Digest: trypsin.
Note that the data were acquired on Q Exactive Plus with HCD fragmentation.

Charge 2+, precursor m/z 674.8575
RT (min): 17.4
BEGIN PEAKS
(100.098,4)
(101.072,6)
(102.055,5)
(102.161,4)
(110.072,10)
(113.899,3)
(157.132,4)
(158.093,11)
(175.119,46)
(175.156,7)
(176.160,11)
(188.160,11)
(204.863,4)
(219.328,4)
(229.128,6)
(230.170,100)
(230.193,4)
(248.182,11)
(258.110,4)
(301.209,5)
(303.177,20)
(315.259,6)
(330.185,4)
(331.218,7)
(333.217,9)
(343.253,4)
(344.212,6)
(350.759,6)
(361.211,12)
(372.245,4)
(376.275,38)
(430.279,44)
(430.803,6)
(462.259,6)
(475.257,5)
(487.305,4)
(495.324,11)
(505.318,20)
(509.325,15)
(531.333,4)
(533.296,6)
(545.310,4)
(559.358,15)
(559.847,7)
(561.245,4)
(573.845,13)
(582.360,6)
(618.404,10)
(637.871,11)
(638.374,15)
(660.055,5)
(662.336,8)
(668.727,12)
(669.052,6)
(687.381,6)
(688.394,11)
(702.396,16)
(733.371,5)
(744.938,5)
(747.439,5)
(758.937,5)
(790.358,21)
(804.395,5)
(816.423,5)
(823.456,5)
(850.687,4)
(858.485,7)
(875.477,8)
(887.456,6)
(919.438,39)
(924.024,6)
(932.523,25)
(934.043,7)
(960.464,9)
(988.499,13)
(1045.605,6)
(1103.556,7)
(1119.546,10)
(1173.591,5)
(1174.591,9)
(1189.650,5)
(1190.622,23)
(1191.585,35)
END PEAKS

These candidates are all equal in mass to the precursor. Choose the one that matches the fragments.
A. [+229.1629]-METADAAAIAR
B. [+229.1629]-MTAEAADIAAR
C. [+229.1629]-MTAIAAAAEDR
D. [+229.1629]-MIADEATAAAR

B - [+229.1629]-MTAEAADIAAR. Match counts for b and y ions: 9 for A, 15 for B, 8 for C and 6 for D.

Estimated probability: 99%
Peak annotations:
  102.055 Imm-E
  158.093 y1-NH3
  175.119 y1
  229.128 y2-NH3
  230.170 intact tag
  258.110 int AAD
  333.217 a1
  361.211 b1
  430.279 y4
  462.259 b2
  533.296 b3
  545.310 y5
  662.336 b4
  687.381 y7
  733.371 b5
  816.423 y8
  887.456 y9
  919.438 b7
  988.499 y10
  1103.556 b9
  1174.591 b10